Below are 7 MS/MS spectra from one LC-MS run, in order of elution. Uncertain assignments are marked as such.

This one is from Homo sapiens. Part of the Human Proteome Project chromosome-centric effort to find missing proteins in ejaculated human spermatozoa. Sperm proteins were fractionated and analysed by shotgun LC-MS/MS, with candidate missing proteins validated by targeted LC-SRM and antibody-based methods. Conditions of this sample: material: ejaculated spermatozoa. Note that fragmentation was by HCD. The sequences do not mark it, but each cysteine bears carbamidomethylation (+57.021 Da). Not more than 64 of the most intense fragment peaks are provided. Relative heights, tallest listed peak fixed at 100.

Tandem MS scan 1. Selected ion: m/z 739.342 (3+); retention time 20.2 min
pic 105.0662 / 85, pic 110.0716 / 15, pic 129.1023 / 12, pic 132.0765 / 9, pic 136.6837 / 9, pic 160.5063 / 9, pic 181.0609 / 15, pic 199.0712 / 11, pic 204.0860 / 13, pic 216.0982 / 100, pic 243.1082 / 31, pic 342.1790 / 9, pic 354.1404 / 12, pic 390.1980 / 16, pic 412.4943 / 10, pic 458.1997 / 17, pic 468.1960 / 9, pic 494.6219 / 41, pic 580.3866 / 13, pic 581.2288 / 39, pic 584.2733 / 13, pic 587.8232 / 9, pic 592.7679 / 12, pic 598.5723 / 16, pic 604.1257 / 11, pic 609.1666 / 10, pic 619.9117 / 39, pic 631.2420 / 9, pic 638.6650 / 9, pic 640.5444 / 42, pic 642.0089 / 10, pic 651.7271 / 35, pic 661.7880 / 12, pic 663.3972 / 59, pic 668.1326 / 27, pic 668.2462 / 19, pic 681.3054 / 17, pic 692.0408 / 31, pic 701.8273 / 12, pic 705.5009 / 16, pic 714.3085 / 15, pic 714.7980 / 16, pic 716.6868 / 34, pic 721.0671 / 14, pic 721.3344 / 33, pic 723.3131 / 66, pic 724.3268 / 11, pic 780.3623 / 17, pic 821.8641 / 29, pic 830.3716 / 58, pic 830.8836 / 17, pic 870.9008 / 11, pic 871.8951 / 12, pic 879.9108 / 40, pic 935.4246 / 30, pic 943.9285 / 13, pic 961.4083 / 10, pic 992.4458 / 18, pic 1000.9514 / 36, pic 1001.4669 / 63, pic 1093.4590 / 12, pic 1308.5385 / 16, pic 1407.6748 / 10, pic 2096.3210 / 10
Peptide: SQNQVTIHSQDQEHGHKEN (99%)
Fragment ions: y3 390.1980, y5 584.2733, y6 721.3344, y9 1093.4590, y11 1308.5385, y12^2 723.3131, y14^2 830.3716, y15^2 879.9108, y16^2 943.9285, y17^2 1000.9514, b2 216.0982, b4 458.1997, y8-NH3 961.4083, y12-H2O^2 714.3085, y12-NH3^2 714.7980, y14-NH3^2 821.8641, y15-H2O^2 870.9008, y16-NH3^2 935.4246, y17-NH3^2 992.4458, b2-NH3 199.0712, immonium H 110.0716

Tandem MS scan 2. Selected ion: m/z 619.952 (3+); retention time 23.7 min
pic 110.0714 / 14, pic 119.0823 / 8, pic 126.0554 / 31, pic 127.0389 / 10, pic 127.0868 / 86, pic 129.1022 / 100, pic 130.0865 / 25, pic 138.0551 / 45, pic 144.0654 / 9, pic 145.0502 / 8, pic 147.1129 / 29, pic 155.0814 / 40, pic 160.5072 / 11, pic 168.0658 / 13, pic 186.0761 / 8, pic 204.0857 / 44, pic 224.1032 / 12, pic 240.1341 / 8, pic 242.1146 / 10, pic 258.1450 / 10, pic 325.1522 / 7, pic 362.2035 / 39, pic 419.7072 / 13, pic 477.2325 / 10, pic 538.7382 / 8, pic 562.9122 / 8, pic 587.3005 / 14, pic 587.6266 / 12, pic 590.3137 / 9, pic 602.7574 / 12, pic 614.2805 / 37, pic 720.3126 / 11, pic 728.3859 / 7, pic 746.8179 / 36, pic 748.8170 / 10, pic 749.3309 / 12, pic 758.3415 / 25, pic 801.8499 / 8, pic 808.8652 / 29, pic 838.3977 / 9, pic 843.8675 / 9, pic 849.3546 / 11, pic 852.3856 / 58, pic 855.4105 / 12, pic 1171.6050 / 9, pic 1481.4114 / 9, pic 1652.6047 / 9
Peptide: GPSTCQKEN[Deamidated]QHLDSQK (45%) or GPSTCQKENQ[Deamidated]HLDSQK (20%) or GPSTCQ[Deamidated]KENQHLDSQK (20%)
Fragment ions (first sequence): y1 147.1129, y3 362.2035, y4 477.2325, y5 590.3137, y12^2 758.3415, y13^2 808.8652, y14^2 852.3856, b2 155.0814, b3 242.1146, b13^2 748.8170, y1-H2O 129.1022, y1-NH3 130.0865, y2-NH3 258.1450, y7-NH3 838.3977, y7-NH3^2 419.7072, y12-H2O^2 749.3309, y14-NH3^2 843.8675, b3-H2O 224.1032, b4-H2O 325.1522, a2 127.0868, p-NH3^3 614.2805, immonium H 110.0714

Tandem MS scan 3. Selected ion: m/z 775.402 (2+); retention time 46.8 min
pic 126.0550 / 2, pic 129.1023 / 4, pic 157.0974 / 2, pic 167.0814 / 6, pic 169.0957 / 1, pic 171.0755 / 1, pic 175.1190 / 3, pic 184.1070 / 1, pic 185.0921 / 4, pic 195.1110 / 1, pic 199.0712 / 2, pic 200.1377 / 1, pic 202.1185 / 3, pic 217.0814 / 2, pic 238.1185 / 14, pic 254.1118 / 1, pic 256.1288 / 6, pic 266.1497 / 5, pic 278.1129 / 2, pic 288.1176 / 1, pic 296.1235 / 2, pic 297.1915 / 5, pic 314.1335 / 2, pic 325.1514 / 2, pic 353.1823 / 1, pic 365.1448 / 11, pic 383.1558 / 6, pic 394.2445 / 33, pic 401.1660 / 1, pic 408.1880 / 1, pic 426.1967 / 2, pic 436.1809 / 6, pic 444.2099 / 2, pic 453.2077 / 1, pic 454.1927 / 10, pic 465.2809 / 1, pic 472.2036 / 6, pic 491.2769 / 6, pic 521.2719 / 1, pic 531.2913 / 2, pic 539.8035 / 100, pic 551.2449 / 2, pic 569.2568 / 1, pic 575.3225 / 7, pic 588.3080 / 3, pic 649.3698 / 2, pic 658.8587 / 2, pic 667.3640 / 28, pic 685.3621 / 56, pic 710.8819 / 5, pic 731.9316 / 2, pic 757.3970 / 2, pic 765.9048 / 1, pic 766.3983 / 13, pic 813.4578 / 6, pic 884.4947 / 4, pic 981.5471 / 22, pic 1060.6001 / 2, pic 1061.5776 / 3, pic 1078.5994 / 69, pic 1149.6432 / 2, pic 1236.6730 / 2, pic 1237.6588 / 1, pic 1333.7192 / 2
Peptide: Q[Deamidated]SPSAPPAKPPSTQR (99%)
Fragment ions: y1 175.1190, y5 588.3080, y6 685.3621, y7 813.4578, y8 884.4947, y9 981.5471, y9^2 491.2769, y10 1078.5994, y10^2 539.8035, y11 1149.6432, y11^2 575.3225, y12 1236.6730, y13 1333.7192, y13^2 667.3640, y14^2 710.8819, b2 217.0814, b3 314.1335, b4 401.1660, b5 472.2036, b6 569.2568, y10-NH3 1061.5776, y10-NH3^2 531.2913, b2-H2O 199.0712, b3-H2O 296.1235, b4-H2O 383.1558, b5-H2O 454.1927, b6-H2O 551.2449, b11-H2O^2 521.2719, a5 444.2099, p-H2O^2 766.3983, SP-CO internal 157.0974, SP-H2O internal 167.0814, AP internal 169.0957, SP internal 185.0921, PP internal 195.1110, AK internal 200.1377, PSA-H2O internal 238.1185, PSA internal 256.1288, APP internal 266.1497, PAK internal 297.1915, PSAP internal 353.1823, PPAK internal 394.2445

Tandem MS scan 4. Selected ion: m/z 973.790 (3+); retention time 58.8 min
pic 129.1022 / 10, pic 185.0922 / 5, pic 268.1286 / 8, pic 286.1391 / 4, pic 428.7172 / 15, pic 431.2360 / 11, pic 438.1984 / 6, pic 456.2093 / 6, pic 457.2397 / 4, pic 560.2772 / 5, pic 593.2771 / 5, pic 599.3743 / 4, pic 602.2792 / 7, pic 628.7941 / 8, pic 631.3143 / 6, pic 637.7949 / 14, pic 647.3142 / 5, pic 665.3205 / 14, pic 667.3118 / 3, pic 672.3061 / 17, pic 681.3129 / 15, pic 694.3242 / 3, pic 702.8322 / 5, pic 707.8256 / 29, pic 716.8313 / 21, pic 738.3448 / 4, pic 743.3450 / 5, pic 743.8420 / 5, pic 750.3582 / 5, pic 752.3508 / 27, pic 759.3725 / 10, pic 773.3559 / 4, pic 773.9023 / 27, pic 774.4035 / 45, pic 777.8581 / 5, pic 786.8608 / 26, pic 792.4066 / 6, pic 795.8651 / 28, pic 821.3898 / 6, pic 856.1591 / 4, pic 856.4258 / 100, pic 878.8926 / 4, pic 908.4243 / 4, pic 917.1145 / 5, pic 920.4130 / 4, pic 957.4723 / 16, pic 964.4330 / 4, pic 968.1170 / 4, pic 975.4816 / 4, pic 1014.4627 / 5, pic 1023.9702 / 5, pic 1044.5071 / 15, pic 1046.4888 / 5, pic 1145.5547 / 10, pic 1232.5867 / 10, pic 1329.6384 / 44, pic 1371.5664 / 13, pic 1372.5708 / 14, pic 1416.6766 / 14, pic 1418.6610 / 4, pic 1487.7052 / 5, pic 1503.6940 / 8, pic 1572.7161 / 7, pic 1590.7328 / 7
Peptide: AGGEGIQHASHGTASAASPSTSTPGAAEGGAAR (99%)
Fragment ions: y5 431.2360, y6 560.2772, y7 631.3143, y9 759.3725, y10 856.4258, y10^2 428.7172, y11 957.4723, y12 1044.5071, y13 1145.5547, y14 1232.5867, y15 1329.6384, y15^2 665.3205, y16 1416.6766, y17 1487.7052, b8 750.3582, b9 821.3898, b10 908.4243, b13^2 602.2792, b14^2 637.7949, b15^2 681.3129, b16^2 716.8313, b17 1503.6940, b17^2 752.3508, b18 1590.7328, b18^2 795.8651, b13-H2O^2 593.2771, b14-H2O^2 628.7941, b15-H2O^2 672.3061, b16-H2O^2 707.8256, b17-H2O^2 743.3450, b17-NH3^2 743.8420, b18-H2O 1572.7161, b18-H2O^2 786.8608, p-NH3^3 968.1170, SP internal 185.0922, PST-H2O internal 268.1286, PST internal 286.1391

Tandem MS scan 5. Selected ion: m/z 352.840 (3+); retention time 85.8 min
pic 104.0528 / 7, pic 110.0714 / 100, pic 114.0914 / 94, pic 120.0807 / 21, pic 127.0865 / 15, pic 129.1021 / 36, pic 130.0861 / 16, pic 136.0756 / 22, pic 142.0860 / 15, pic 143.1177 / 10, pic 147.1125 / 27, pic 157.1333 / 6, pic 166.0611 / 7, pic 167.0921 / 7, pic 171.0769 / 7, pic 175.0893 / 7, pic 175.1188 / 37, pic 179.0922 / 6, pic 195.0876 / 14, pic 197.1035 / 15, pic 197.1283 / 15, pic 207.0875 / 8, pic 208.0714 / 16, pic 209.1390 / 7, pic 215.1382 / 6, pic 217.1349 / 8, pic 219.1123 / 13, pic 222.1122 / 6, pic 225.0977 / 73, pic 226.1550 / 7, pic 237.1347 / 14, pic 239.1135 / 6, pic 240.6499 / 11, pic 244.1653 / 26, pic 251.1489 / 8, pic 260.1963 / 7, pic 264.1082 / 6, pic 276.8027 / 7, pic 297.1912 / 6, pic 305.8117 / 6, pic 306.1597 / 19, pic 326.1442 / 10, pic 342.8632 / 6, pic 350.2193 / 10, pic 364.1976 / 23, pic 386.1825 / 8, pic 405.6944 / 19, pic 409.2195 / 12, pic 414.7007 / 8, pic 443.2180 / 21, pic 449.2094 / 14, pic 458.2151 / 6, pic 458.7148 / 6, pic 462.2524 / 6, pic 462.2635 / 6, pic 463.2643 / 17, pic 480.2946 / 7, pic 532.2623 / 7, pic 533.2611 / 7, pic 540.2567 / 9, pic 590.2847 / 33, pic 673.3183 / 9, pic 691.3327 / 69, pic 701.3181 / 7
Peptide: [Acetyl]-VSHTFHMR (99%)
Fragment ions: y1 175.1188, y2 306.1597, y3 443.2180, y3^2 222.1122, y4 590.2847, y5 691.3327, y6^2 414.7007, y6^3 276.8027, y7^2 458.2151, y7^3 305.8117, b1 142.0860, y5-H2O 673.3183, y6-H2O^2 405.6944, b4-H2O 449.2094, a1 114.0914, SH-CO internal 197.1035, SH-H2O internal 207.0875, SH internal 225.0977, HT internal 239.1135, SHT internal 326.1442, HTF internal 386.1825, immonium M 104.0528, immonium H 110.0714, immonium F 120.0807, y7^2 13C 458.7148

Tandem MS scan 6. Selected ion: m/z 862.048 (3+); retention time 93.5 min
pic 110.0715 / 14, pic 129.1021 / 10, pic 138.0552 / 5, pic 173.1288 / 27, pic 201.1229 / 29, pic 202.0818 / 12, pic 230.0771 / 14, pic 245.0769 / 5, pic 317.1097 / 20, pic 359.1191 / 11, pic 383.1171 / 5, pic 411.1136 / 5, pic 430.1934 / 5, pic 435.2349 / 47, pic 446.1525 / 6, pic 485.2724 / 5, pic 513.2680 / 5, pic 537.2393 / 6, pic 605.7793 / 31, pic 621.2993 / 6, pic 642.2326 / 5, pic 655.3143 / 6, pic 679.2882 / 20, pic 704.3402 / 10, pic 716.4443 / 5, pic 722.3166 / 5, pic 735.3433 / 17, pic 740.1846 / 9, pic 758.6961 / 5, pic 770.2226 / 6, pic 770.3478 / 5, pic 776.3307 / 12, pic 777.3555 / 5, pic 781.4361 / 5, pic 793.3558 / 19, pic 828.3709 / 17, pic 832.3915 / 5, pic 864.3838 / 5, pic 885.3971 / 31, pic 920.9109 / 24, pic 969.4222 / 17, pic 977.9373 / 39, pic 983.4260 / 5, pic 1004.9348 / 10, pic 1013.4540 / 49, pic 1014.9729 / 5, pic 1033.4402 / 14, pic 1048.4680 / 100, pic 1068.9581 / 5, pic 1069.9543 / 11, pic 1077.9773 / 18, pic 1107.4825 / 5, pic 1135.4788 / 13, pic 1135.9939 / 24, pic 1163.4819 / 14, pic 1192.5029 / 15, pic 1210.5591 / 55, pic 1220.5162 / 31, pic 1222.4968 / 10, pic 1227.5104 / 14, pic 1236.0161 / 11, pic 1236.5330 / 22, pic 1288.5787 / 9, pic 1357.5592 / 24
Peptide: ISNDEANANANLHGDPSENYRGPQ[Deamidated] (95%) or ISNDEANANANLHGDPSEN[Deamidated]YRGPQ (5%)
Fragment ions (first sequence): y5 621.2993, y6 735.3433, y7 864.3838, y9 1048.4680, y10 1163.4819, y11 1220.5162, y12 1357.5592, y12^2 679.2882, y15^2 828.3709, y16^2 885.3971, y17^2 920.9109, y18^2 977.9373, y19^2 1013.4540, y20^2 1077.9773, y21^2 1135.4788, y22^2 1192.5029, y23^2 1236.0161, b2 201.1229, b4 430.1934, y18-NH3^2 969.4222, y19-NH3^2 1004.9348, y20-H2O^2 1068.9581, y23-NH3^2 1227.5104, a2 173.1288, SN internal 202.0818, ND internal 230.0771, DE internal 245.0769, SND internal 317.1097, NDE internal 359.1191, SNDE internal 446.1525, immonium H 110.0715

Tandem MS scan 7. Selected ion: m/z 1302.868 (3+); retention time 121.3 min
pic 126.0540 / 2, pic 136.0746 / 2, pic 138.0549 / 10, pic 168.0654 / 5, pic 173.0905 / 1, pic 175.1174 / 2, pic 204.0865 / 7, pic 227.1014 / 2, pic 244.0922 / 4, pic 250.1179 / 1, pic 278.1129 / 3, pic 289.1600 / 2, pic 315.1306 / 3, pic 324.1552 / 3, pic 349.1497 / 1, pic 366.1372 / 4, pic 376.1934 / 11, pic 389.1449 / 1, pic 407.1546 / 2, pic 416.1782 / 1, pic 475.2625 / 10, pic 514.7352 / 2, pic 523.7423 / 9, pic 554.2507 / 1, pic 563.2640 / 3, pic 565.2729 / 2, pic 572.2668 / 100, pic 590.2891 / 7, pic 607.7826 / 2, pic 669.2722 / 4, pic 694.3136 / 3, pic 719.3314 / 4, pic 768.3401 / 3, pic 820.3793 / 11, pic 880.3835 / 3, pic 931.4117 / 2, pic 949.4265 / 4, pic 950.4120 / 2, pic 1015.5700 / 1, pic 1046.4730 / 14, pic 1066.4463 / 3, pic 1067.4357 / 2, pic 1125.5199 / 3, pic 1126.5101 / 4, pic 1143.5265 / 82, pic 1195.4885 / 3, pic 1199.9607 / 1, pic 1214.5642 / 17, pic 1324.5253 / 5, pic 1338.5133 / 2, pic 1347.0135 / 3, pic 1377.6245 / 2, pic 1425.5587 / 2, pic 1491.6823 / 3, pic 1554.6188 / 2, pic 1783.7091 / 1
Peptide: DAGLAHEGEGEEETENN[Deamidated]DSETAENYAPPETEDVSNR (55%) or DAGLAHEGEGEEETEN[Deamidated]NDSETAENYAPPETEDVSNR (40%)
Fragment ions (first sequence): y1 175.1174, y2 289.1600, y3 376.1934, y4 475.2625, y5 590.2891, y6 719.3314, y7 820.3793, y8 949.4265, y9 1046.4730, y9^2 523.7423, y10 1143.5265, y10^2 572.2668, y11 1214.5642, y11^2 607.7826, y12 1377.6245, y13 1491.6823, b3 244.0922, b6 565.2729, b7 694.3136, b9 880.3835, b11 1066.4463, b12 1195.4885, b13 1324.5253, b14 1425.5587, b15 1554.6188, b17 1783.7091, b25^2 1347.0135, y8-H2O 931.4117, y9-H2O^2 514.7352, y10-H2O 1125.5199, y10-NH3 1126.5101, y10-H2O^2 563.2640, b23-NH3^2 1199.9607, b25-NH3^2 1338.5133, TA internal 173.0905, PE internal 227.1014, NY-CO internal 250.1179, NY internal 278.1129, AEN internal 315.1306, PPE internal 324.1552, NYA internal 349.1497, ENY-H2O internal 389.1449, ENY internal 407.1546, TAEN internal 416.1782, PPETED internal 669.2722, immonium Y 136.0746